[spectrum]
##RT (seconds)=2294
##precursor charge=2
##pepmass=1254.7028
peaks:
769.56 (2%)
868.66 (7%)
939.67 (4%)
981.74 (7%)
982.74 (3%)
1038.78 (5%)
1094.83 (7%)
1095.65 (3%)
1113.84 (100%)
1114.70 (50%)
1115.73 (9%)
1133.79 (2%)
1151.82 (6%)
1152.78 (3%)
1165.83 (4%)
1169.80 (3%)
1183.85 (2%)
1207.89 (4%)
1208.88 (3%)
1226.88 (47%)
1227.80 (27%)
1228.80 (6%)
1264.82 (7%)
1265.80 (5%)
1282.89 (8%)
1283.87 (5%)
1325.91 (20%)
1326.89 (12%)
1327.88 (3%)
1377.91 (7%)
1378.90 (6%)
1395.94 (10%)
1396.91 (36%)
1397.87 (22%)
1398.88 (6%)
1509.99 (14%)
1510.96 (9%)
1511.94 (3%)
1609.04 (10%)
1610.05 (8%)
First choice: IISTPDSSVVIAVIPTNEELAIAR
Certainty: 50%
Next best: VISTPDSSVIIAVIPTNEELAIAR (confidence 35%)
The evidence is split between these peptides.
Neutral mass: 2507.391 Da
Peak assignments, assuming the first: 1113.84 (y10); 1226.88 (y11); 1325.91 (y12); 1396.91 (y13); 1509.99 (y14); 1609.04 (y15); 1183.85 (b12); 1282.89 (b13); 1395.94 (b14); 981.74 (b10-H2O); 1094.83 (b11-H2O); 1165.83 (b12-H2O); 1264.82 (b13-H2O); 1377.91 (b14-H2O); 982.74 (b10-H2O iso1); 1114.70 (y10 iso1); 1227.80 (y11 iso1); 1265.80 (b13-H2O iso1); 1283.87 (b13 iso1); 1326.89 (y12 iso1); 1397.87 (y13 iso1); 1510.96 (y14 iso1); 1610.05 (y15 iso1)

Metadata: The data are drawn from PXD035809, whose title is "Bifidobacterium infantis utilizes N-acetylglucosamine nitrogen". The study's record names Bifidobacterium longum subsp. infantis and Bifidobacterium longum subsp. infantis ATCC 15697 = JCM 1222 = DSM 20088. Sample conditions: strain: ATCC 15697 (UMA 272); material: cells; medium: modified MRS with L-cysteine 0.03% only; time: mid-exponential phase. Proteolysis: trypsin. Data acquired on Orbitrap Fusion. Expect fragment mass errors of up to 0.5 m/z.